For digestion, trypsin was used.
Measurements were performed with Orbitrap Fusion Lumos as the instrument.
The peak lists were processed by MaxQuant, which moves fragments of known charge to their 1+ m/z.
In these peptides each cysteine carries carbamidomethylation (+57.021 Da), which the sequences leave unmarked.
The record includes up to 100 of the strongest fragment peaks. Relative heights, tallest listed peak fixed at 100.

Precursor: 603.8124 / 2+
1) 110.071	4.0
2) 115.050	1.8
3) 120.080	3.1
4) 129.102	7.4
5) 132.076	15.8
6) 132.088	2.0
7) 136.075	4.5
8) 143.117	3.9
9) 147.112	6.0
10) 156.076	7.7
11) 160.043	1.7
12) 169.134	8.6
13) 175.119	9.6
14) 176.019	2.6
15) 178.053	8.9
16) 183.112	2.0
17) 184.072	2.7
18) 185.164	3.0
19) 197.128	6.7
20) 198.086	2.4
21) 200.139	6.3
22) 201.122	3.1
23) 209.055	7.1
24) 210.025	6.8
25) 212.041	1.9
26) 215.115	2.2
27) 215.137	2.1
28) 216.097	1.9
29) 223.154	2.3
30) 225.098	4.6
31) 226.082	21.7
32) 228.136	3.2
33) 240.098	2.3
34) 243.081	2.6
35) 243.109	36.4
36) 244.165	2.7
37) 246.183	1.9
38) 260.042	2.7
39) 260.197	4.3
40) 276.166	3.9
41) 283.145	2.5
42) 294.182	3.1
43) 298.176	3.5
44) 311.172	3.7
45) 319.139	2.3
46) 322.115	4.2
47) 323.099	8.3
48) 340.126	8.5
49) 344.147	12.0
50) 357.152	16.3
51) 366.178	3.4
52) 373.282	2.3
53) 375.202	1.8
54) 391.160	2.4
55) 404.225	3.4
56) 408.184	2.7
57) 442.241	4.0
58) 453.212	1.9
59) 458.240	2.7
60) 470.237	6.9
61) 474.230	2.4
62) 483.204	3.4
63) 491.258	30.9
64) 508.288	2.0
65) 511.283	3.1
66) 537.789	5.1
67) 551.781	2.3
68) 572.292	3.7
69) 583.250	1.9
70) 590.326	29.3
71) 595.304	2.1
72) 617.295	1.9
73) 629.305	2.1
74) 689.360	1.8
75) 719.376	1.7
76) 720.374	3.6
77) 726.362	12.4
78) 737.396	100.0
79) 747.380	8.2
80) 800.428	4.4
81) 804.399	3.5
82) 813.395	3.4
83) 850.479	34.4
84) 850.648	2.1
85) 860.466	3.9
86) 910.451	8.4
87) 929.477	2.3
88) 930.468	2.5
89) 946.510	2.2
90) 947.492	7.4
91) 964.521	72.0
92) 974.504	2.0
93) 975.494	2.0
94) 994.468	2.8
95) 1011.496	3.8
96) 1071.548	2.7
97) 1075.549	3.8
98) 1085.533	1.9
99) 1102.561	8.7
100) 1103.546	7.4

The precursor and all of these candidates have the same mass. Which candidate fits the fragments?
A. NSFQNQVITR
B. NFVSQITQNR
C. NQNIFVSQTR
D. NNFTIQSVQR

Result: C, NQNIFVSQTR.

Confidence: 0.99
Ions assigned: 737.396 [y6+]; 964.521 [y8+]; 243.109 [b2+]; 850.479 [y7+]; 491.258 [y4+]; 590.326 [y5+]; 226.082 [b2-NH3+]; 357.152 [b3+]; 175.119 [y1+]; 340.126 [b3-NH3+]; 947.492 [y8-NH3+]; 470.237 [b4+]; 200.139 [int(NI-CO)]; 537.789 [y9-H2O++]; 225.098 [b2-H2O+]; 442.241 [a4+]; 276.166 [y2+]; 1075.549 [y9-NH3+]; 720.374 [y6-NH3+]; 404.225 [y3+]; 228.136 [int(NI)]; 120.080 [immonium F]; 474.230 [y4-NH3+]; 198.086 [int(SQ-H2O)]; 215.115 [a2+]; 946.510 [y8-H2O+]; 595.304 [precursor-NH3++]; 216.097 [int(SQ)]; 453.212 [b4-NH3+]; 375.202 [int(NIF)]